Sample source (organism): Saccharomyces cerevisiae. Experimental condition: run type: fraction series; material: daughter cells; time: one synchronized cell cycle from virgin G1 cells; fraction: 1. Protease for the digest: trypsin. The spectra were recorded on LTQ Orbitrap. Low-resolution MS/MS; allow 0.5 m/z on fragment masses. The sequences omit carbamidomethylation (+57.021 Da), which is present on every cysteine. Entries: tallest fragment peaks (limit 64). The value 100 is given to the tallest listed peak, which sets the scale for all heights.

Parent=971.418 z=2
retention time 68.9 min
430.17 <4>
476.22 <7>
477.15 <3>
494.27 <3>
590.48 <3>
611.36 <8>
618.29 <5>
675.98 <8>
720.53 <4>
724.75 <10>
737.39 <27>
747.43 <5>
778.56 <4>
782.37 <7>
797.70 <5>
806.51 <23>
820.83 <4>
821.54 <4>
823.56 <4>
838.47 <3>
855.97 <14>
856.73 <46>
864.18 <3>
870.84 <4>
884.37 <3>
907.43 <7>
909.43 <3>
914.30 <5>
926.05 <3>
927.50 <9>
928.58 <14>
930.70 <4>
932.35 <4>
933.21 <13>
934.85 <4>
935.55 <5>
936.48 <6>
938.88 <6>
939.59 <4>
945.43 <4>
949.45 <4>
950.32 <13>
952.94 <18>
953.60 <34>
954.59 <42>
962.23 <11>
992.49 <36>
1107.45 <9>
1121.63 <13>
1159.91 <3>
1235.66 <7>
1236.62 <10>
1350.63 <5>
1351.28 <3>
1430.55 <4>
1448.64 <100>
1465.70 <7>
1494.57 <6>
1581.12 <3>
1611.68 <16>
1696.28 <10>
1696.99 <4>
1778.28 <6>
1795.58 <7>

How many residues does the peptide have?
Peptide length = 17 residues.

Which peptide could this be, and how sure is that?
NSEYPDDEPIGNYSDVK - confident, 99%

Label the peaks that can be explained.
[(1448.64, "y13"), (992.49, "y9"), (806.51, "y14^2"), (1611.68, "y14"), (1121.63, "y10"), (933.21, "b8-NH3"), (950.32, "b8"), (962.23, "p-H2O^2"), (724.75, "y13^2"), (1236.62, "y11"), (611.36, "y5"), (476.22, "b4-H2O"), (782.37, "y7"), (1795.58, "b16"), (1494.57, "b13"), (914.30, "y16^2"), (870.84, "y15^2"), (1430.55, "y13-H2O"), (932.35, "b8-H2O"), (430.17, "y4-H2O"), (494.27, "b4")]

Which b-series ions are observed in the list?
b4, b8, b13 and b16.

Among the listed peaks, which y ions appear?
y5, y7, y9, y10, y11, y13, y14, y15 and y16.

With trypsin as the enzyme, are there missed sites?
There are none.

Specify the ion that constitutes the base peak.
You are looking at y13 at m/z 1448.64, which corresponds to the last 13 residues (PDDEPIGNYSDVK), charge 1+.